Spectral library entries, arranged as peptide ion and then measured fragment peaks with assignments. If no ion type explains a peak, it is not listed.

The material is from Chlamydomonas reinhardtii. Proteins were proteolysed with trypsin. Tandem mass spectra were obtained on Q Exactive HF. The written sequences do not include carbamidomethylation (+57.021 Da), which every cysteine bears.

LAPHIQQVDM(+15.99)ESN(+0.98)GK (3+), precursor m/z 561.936
110.072: 8 <imm. H>
129.102: 28 <y1-H2O>
130.086: 8 <y1-NH3>
147.113: 18 <y1>
157.134: 25 <a2>
185.128: 16 <b2>
187.108: 5 <y2-NH3>
204.134: 20 <y2>
319.163: 17 <y3>
348.203: 11 <internal-PHI>
388.182: 6 <y4-H2O>
406.192: 45 <y4>
419.242: 13 <b4>
476.261: 32 <internal-PHIQ>
507.271: 8 <internal-HIQQ>
517.225: 17 <y5-H2O>
532.325: 11 <b5>
535.235: 19 <y5>
604.320: 36 <internal-PHIQQ>
660.381: 30 <b6>
682.276: 24 <y6>
788.440: 48 <b7>
797.299: 100 <y7>
832.369: 24 <y8-CH4SO>
P(correct): 0.99